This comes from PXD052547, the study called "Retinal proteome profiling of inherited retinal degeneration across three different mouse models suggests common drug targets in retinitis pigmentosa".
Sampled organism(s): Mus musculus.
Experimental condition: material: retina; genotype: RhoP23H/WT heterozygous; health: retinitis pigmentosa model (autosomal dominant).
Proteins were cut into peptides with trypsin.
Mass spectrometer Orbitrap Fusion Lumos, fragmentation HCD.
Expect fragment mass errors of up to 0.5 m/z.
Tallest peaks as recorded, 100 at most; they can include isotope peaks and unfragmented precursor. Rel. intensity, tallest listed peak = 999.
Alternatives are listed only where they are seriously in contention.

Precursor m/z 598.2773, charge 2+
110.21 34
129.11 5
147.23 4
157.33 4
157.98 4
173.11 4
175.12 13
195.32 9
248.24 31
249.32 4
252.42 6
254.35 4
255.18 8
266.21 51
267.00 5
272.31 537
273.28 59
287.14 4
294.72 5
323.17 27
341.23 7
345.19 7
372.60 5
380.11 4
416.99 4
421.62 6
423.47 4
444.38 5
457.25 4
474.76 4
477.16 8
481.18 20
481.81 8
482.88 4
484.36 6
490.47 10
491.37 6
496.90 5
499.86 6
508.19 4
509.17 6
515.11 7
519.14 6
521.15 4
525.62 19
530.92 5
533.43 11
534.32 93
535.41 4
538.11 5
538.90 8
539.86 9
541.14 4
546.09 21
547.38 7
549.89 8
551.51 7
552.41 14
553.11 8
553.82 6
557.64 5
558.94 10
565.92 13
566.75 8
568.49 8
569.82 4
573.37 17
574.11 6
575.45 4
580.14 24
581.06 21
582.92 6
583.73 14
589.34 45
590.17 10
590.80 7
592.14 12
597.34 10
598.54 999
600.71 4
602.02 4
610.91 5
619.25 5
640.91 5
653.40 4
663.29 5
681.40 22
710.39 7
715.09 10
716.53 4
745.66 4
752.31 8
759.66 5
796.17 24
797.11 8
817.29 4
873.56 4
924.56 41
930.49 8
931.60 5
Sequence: GAHGGTAEQDPR
Chance of being right: 99%
Calculated mass: 1194.5378 Da
Observed mass: 1194.540 Da
Stretches of unproven order: G1-H3, G5-T6, Q9-D10
Assigned peaks:
272.31,y2
534.32,b7-18 or y10^2
266.21,b3
589.34,parent-18^2
924.56,b10
110.21,immonium H
248.24,b3-18
323.17,b4
681.40,b8
481.18,b6
552.41,b7
175.12,y1